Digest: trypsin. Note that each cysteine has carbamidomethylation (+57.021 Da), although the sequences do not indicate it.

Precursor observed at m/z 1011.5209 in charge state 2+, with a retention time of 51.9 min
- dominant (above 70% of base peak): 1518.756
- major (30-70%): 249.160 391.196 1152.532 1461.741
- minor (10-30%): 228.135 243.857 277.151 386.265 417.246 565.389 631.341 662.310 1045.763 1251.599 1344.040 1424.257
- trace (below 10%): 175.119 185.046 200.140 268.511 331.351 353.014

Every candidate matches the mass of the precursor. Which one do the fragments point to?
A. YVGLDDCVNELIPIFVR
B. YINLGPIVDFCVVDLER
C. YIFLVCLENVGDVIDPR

B, that is, YINLGPIVDFCVVDLER.

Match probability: 0.99
Explained peaks: 175.12 [y1]; 200.14 [int(IN-CO)]; 228.14 [int(IN)]; 249.16 [a2]; 277.15 [b2]; 391.20 [b3]; 417.25 [y3]; 631.34 [y5]; 1152.53 [y9]; 1251.60 [y10]; 1461.74 [y12]; 1518.76 [y13]